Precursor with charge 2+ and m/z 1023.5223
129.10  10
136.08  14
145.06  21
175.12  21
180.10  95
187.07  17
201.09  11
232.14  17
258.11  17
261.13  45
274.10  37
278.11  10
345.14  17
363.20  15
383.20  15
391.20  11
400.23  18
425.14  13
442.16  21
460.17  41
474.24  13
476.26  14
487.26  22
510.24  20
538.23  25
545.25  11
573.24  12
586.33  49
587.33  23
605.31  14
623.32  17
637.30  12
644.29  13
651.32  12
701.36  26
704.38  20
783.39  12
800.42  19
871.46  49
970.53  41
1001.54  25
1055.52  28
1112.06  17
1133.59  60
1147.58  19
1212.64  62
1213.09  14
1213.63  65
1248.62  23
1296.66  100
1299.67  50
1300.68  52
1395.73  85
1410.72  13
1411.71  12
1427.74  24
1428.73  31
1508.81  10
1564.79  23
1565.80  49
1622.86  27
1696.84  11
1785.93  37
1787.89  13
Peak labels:
m/z 175.12: y1 +R
m/z 400.23: y3 +PQ
m/z 487.26: y4 +S
m/z 586.33: y5 +V
m/z 701.36: y6 +D
m/z 800.42: y7 +V
m/z 871.46: y8 +A
m/z 970.53: y9 +V
m/z 1133.59: y10 +Y
m/z 1296.66: y11 +Y
m/z 1395.73: y12 +V
m/z 1508.81: y13 +I
m/z 1622.86: y15 +GG
m/z 1785.93: y16 +Y
m/z 261.13: b2 +IM(ox)
m/z 538.23: b5 +YGG
m/z 651.32: b6 +I
m/z 383.20: y3-NH3
m/z 783.39: y7-NH3
m/z 474.24: b5-CH4SO
m/z 510.24: a5
m/z 623.32: a6
m/z 278.11: int. YGG
m/z 391.20: int. YGGI
m/z 136.08: immonium Y
Proposed sequence: IM(ox)YGGIVYYVAVDVSPQR, 0.99
Modifications: oxidation on M2
Elemental formula: C94H144N22O27S
Matched intensity: 44%
Bonds covered: 14 of 17
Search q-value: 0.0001
Likely co-fragmented peptide: SGEADIAMAIGVEQMHQSPNPTVVEMIGR, charge 3, m/z 1023.16; its peaks: b2 145.06, y2 232.14, b3 274.10, b4 345.14, b5 460.17, y4 476.26, y5 605.31, b7 644.29, y6 704.38, y9 1001.54, y11 1212.64, y12 1299.67, y13 1427.74, y14 1564.79

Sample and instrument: Experimental condition: organism: Metallosphaera javensis; material: whole cells; treatment: none (host monoculture). The proteins had been digested by trypsin. Instrument = Orbitrap Exploris 480; fragmentation = HCD.